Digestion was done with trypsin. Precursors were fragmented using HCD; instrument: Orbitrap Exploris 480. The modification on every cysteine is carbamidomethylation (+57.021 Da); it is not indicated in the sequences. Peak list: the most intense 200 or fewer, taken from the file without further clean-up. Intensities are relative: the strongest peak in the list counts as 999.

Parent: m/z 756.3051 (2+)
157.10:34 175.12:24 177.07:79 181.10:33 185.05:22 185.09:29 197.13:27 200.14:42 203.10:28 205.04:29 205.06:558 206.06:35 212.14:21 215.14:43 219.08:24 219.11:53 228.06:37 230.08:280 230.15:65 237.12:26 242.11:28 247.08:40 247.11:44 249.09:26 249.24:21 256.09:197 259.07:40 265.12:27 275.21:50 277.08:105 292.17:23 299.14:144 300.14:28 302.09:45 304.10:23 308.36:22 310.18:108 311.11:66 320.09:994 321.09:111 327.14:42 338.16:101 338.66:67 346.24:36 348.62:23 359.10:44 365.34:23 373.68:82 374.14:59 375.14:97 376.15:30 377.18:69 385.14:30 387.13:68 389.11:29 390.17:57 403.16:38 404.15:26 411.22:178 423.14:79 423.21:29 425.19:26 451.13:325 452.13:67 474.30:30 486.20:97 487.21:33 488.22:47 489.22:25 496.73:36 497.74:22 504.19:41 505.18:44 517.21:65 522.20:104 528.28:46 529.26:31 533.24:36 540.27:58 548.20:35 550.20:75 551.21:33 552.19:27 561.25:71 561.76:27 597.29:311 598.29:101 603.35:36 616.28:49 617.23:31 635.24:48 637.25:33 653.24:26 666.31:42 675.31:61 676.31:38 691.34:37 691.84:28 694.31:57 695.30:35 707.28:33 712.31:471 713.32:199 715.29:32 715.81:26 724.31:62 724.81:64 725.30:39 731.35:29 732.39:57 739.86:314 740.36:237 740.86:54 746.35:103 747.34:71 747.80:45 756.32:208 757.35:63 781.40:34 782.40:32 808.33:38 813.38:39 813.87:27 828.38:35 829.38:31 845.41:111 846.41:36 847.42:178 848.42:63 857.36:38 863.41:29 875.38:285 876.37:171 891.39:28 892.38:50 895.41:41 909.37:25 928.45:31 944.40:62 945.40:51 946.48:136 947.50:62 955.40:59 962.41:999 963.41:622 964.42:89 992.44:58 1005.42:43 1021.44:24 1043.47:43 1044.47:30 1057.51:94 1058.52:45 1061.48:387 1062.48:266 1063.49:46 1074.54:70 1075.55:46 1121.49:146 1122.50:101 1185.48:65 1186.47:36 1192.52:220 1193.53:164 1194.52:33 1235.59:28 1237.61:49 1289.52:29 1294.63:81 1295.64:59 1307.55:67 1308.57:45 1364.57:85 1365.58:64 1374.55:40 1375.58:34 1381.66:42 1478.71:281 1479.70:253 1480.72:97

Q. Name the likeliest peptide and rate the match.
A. M[+15.9949]GDMVSYN[+0.9840]GETYK (very high)

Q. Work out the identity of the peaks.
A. {"962.41": "y8", "320.09": "b3", "963.41": "y8 M+1", "205.06": "b2", "712.31": "y6", "1061.48": "y9", "451.13": "b4", "597.29": "y5", "875.38": "y7", "1062.48": "y9 M+1", "1192.52": "y10", "713.32": "y6 M+1", "256.09": "b3-CH4SO", "411.22": "y3", "876.37": "y7 M+1", "321.09": "b3 M+1", "310.18": "y2", "486.20": "b5-CH4SO", "964.42": "y8 M+2", "1364.57": "y12", "177.07": "a2", "423.14": "a4", "550.20": "b5", "387.13": "b4-CH4SO", "452.13": "b4 M+1", "1307.55": "y11", "1365.58": "y12 M+1", "724.81": "precursor-CH4SO²⁺ M+1", "944.40": "y8-H2O", "724.31": "precursor-CH4SO²⁺", "540.27": "y4", "694.31": "y6-H2O", "945.40": "y8-H2O M+1", "1063.49": "y9 M+2", "302.09": "b3-H2O", "747.80": "precursor-NH3²⁺", "247.11": "int TY-H2O", "1043.47": "y9-H2O", "725.30": "precursor-CH4SO²⁺ M+2", "857.36": "y7-H2O", "487.21": "b5-CH4SO M+1", "551.21": "b5 M+1", "1044.47": "y9-H2O M+1", "1289.52": "y11-H2O", "265.12": "int TY", "237.12": "int TY-CO", "304.10": "int GDM", "292.17": "y2-H2O"}

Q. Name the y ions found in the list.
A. y2, y3, y4, y5, y6, y7, y8, y9, y10, y11 and y12.

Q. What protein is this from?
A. Chitin-binding type-3 domain-containing protein (RvY_12482-1, A0A1D1VQ39, Ramazzottius varieornatus), residues 191 to 203.

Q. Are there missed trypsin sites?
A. Missed cleavages: none.

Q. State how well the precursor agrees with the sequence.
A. The error is 0.0 ppm, given a calculated m/z of 756.3051.